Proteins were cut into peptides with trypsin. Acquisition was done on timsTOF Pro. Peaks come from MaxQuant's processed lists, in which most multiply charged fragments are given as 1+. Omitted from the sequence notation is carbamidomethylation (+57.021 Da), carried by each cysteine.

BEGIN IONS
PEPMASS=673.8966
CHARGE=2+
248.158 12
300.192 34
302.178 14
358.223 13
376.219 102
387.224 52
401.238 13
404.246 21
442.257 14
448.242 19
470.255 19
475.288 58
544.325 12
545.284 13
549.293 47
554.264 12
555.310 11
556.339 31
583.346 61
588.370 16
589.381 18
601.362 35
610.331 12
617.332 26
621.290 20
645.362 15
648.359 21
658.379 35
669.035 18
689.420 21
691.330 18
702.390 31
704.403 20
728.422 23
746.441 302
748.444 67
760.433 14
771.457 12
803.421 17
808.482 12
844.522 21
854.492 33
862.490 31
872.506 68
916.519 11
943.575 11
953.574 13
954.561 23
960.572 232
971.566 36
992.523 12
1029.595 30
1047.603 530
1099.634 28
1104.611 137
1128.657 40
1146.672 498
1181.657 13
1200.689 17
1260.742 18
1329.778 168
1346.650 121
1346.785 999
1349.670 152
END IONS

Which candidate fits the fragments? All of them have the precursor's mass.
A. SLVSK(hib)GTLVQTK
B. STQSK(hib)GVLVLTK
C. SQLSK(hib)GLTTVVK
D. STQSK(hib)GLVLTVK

Candidate A: SLVSK(hib)GTLVQTK.

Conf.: 0.90
Assignments: 248.158 (y2) | 300.192 (b3) | 376.219 (y3) | 387.224 (b4) | 401.238 (internal VSK(hib)) | 475.288 (y4) | 583.346 (b5-H2O) | 588.370 (y5) | 658.379 (b6) | 689.420 (y6) | 746.441 (y7) | 854.492 (b8-H2O) | 872.506 (b8) | 953.574 (b9-H2O) | 960.572 (y8) | 1029.595 (y9-H2O) | 1047.603 (y9) | 1099.634 (b10) | 1128.657 (y10-H2O) | 1146.672 (y10) | 1200.689 (b11) | 1346.785 (p)